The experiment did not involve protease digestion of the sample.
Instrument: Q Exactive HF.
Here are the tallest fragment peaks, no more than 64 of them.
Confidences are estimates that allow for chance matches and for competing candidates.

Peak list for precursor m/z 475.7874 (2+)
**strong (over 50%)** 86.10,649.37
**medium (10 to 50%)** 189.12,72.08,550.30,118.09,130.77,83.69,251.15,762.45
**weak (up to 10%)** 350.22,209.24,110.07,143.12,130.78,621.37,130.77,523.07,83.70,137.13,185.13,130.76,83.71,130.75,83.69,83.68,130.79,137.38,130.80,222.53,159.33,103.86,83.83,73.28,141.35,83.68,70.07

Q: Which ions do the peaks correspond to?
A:
| m/z | ion |
|---|---|
| 118.09 | y1 |
| 189.12 | y2 |
| 251.15 | b2 |
| 350.22 | b3 |
| 550.30 | b5 |
| 649.37 | b6 |
| 762.45 | b7 |
| 621.37 | a6 |
| 185.13 | int. IA |
| 72.08 | Imm-V |
| 86.10 | Imm-L/I |
| 110.07 | Imm-H |

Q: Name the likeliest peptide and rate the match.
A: HLVAEVIAV
Chance of being right: 0.99
Other candidates: none close

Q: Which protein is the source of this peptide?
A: Polyunsaturated fatty acid lipoxygenase ALOX12 (ALOX12, P18054), residues 365 to 373.

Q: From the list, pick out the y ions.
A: y1 and y2.

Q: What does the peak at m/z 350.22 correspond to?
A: m/z 350.22 is b3: the first 3 residues (HLV), charge 1+.

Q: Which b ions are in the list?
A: b2, b3, b5, b6 and b7.